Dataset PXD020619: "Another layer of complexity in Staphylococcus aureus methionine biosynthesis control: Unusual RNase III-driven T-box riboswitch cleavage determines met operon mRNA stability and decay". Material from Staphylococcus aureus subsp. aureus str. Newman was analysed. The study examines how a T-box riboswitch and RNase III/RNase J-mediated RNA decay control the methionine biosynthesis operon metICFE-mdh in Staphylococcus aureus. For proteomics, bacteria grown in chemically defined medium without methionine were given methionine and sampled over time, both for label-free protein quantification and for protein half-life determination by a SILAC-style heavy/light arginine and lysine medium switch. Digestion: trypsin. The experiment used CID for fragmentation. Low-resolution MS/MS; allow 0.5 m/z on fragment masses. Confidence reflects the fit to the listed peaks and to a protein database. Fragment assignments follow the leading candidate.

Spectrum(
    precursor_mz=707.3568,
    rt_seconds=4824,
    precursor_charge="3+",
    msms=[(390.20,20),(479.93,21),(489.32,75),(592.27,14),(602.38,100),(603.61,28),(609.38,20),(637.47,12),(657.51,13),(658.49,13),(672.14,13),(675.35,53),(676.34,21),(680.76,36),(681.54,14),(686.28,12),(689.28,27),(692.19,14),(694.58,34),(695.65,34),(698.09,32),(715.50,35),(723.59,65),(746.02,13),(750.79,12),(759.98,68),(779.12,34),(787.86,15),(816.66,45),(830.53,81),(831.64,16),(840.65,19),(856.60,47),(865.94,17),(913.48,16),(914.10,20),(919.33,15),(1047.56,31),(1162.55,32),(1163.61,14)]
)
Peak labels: [(390.20, "y4+"), (489.32, "y5+"), (602.38, "y6+"), (715.50, "y7+"), (830.53, "y8+"), (479.93, "y9++"), (723.59, "y13++"), (787.86, "y14++"), (856.60, "y15++"), (913.48, "y16++"), (609.38, "y16+++"), (658.49, "y17+++"), (675.35, "b5+"), (919.33, "b7+"), (1047.56, "b8+"), (1162.55, "b9+"), (759.98, "b12++"), (816.66, "b13++"), (865.94, "b14++"), (694.58, "b11-H2O++"), (676.34, "b5+ M+1"), (831.64, "y8+ M+1"), (1163.61, "b9+ M+1")]
Top candidate: FFNHEPFQDKDIIVASGR - 99%
Modified residues: none; Calculated monoisotopic mass: 2119.0487 Da; Error: -0.1 ppm; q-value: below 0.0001; Observed mass: 2119.049 Da; Order not shown by the fragments: P6-F7, A15-R18